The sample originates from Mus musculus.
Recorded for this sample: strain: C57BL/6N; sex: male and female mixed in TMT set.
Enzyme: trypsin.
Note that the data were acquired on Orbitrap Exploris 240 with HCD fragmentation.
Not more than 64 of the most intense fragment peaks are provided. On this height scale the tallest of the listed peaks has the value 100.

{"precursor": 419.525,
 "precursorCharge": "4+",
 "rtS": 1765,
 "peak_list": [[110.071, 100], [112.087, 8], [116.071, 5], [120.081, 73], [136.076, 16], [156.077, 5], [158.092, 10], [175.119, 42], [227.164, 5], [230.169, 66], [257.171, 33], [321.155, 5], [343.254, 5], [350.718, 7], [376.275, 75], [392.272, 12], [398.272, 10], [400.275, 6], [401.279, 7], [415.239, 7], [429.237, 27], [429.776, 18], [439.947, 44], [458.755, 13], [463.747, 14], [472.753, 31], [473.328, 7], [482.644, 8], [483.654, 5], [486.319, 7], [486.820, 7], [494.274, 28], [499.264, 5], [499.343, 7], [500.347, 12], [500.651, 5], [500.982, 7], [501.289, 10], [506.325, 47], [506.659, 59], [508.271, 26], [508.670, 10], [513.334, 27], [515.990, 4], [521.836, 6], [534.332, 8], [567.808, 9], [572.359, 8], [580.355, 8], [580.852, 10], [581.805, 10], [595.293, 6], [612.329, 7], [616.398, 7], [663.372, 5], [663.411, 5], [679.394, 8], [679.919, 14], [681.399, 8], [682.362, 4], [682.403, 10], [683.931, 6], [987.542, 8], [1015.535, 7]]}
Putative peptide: [TMT6plex]-VGDK[TMT6plex]IATRK[TMT6plex], highly likely
Calculated monoisotopic mass: 1674.0761 Da
Share of listed intensity explained: 21%
Backbone bonds with an ion: 6 of 8
From protein: Transketolase (Tkt, P40142)
Protein's organism: Mus musculus
Measured neutral mass: 1674.071 Da
Peak annotations: imm R-NH3 112.087 | tag ion 230.169 | y(1) 376.275 | y(6)^3 392.272 | y(5)-H2O^2 400.275 | b(4)^2 429.776 | b(5)^2 486.319 | b(5)^2 13C 486.820 | b(3) 501.289 | b(6)^2 521.836 | b(7)^2 572.359 | y(3)-NH3 616.398